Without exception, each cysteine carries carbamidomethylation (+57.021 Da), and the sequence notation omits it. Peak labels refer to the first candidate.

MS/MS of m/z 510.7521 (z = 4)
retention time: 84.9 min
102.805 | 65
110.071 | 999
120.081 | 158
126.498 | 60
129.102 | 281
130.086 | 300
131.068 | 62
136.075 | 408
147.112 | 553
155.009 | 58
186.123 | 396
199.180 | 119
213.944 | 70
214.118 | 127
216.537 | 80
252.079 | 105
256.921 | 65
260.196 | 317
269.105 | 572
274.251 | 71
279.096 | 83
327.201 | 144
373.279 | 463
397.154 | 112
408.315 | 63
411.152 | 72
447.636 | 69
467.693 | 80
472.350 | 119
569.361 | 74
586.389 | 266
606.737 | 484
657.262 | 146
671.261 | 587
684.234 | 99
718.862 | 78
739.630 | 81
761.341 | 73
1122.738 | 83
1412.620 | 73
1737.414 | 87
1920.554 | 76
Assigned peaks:
147.11: y1+
260.20: y2+
373.28: y3+
472.35: y4+
586.39: y5+
269.11: b2+
684.23: b6+
411.15: b7++
467.69: b8++
606.74: b10++
671.26: b11++
129.10: y1-H2O+
130.09: y1-NH3+
569.36: y5-NH3+
186.12: int NV-CO
214.12: int NV
279.10: int YD
327.20: int LNV
110.07: Imm-H
136.08: Imm-Y
Proposed peptide: MHEDGNHLYDELNVLIK, probability 0.99
Calculated monoisotopic mass: 2038.9782 Da; Explained intensity: 78%; Bonds covered: 11 of 16; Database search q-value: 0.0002

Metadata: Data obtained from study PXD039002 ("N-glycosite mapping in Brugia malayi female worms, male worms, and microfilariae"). organism=Brugia malayi. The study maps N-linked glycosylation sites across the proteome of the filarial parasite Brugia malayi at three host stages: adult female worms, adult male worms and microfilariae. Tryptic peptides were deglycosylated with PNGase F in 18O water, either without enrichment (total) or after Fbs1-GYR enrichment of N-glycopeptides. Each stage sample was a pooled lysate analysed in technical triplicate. Conditions of this sample: material: whole worms; time: adult female; treatment: PNGase F deglycosylation in 18O water; extract: total tryptic peptides (no enrichment). Proteolysis: trypsin. Mass spectrometer: Q Exactive. Fragmentation method: HCD.